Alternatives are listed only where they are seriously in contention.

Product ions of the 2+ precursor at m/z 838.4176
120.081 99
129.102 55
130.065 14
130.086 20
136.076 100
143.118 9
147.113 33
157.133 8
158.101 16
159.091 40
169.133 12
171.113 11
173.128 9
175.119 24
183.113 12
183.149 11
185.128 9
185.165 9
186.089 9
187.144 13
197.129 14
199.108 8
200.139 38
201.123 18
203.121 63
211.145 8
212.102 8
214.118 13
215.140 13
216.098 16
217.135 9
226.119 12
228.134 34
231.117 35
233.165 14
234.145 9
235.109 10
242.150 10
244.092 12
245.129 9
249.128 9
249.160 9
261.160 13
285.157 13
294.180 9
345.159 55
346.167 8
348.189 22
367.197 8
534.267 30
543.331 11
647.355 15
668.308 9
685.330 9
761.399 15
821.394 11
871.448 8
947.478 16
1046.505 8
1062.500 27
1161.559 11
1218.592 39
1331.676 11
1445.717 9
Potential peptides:
1. MVNLGVDWNLWNSK: 0.99
PTMs: none | Cleavages seen: 12 of 13 | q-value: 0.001
Ion assignments:
m/z 129.102: y1-H2O
m/z 130.086: y1-NH3
m/z 147.113: y1
m/z 159.091: immonium W
m/z 203.121: a2
m/z 231.117: b2
m/z 234.145: y2
m/z 285.157: internal NLG
m/z 345.159: b3
m/z 348.189: y3
m/z 534.267: y4
m/z 647.355: y5
m/z 761.399: y6
m/z 947.478: y7
m/z 1062.500: y8
m/z 1161.559: y9
m/z 1218.592: y10
m/z 1331.676: y11
m/z 1445.717: y12

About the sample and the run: Digestion: trypsin. The spectra come from Q Exactive HF, and fragmentation was by HCD.